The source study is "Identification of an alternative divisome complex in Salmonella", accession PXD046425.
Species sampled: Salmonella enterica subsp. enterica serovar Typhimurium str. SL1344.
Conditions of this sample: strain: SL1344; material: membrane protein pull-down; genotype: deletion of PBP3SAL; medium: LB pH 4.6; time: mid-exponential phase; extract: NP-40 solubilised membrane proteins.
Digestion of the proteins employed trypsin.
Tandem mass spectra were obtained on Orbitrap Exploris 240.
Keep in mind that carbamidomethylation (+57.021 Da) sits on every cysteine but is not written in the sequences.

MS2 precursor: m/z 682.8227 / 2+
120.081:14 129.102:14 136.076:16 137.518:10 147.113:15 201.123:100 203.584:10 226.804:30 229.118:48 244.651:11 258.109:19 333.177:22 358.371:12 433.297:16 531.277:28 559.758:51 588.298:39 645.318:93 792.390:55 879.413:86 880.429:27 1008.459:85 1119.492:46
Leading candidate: DLQESFGGPTGEK (prob. 0.99)
Chemical formula: C58H89N15O23
Calculated monoisotopic mass: 1363.6256 Da
Precursor mass error: +3.9 ppm
Matched intensity: 84%
Cleavages seen: 9 of 12
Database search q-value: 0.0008
Residues whose order the peaks leave open: D1-L2, P9-T10, G11-E12
Labelled peaks: 120.081 imm. F, 129.102 y1-H2O, 147.113 y1, 201.123 a2, 229.118 b2, 258.109 internal QE, 333.177 y3, 531.277 y5, 559.758 y11-H2O(2+), 588.298 y6, 645.318 y7, 792.390 y8, 879.413 y9, 1008.459 y10, 1119.492 y11-NH3